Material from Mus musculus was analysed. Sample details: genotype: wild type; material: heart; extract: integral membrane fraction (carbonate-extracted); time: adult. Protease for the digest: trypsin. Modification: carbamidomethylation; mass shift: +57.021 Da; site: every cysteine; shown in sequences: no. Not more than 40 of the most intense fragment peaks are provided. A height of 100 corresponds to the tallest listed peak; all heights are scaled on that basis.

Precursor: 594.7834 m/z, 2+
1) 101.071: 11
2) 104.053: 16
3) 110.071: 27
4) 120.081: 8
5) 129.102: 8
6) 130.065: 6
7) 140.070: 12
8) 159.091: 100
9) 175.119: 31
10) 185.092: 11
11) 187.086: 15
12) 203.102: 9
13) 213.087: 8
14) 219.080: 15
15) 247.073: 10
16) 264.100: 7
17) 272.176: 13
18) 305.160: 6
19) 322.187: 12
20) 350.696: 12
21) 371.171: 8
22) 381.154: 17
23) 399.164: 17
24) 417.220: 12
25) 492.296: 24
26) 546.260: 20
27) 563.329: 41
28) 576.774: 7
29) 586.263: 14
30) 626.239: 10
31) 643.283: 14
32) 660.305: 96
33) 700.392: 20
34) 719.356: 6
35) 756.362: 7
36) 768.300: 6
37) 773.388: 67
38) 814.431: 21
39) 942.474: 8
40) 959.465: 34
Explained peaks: 563.329 is y5, 175.119 is y1, 110.071 is Imm-H, 492.296 is y4, 814.431 is y7, 700.392 is y6, 104.053 is Imm-M, 219.080 is a2, 586.263 is parent-NH3^2, 350.696 is y6^2, 322.187 is y2, 101.071 is Imm-Q, 247.073 is b2, 626.239 is b5, 942.474 is y8, 120.081 is Imm-F, 768.300 is b7, 305.160 is y2-NH3
What it could be:
* [+27.9949]-SMQNHAAVFR, low
* S[+27.9949]MQNHAAVFR, low
The doubt is over which residue is modified.
Protein's organism: Mus musculus
Measured neutral mass: 1187.552 Da